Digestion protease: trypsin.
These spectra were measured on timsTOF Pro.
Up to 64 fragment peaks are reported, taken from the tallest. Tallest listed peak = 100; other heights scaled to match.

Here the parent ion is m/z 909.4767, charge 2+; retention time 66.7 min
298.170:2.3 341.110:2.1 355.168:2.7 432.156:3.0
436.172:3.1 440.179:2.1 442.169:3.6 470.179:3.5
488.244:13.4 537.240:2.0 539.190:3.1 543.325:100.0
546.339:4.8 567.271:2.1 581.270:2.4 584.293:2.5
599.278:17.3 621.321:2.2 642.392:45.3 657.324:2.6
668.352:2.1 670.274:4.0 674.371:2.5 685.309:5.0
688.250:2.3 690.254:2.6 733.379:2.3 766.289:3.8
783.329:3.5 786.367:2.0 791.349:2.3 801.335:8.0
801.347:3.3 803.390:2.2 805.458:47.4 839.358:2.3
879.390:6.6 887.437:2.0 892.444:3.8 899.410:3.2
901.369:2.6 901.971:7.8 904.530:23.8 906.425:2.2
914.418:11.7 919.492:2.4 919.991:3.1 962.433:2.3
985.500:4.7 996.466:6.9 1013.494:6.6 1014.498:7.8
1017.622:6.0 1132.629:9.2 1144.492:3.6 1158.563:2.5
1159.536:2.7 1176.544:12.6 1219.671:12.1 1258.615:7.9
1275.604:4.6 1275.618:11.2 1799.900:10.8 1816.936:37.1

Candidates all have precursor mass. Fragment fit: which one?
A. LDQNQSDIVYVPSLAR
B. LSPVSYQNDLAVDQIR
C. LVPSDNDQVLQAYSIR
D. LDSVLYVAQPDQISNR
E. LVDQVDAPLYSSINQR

A: LDQNQSDIVYVPSLAR.

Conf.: 99%
Marked peaks: 543.325 -> y5; 642.392 -> y6; 805.458 -> y7; 904.530 -> y8; 1017.622 -> y9; 1132.629 -> y10; 1219.671 -> y11; 674.371 -> y12++; 599.278 -> b5; 801.335 -> b7; 914.418 -> b8; 1013.494 -> b9; 1176.544 -> b10; 1275.618 -> b11; 581.270 -> b5-H2O; 783.329 -> b7-H2O; 996.466 -> b9-NH3; 1158.563 -> b10-H2O; 1159.536 -> b10-NH3; 1258.615 -> b11-NH3; 985.500 -> a9; 1014.498 -> b9 13C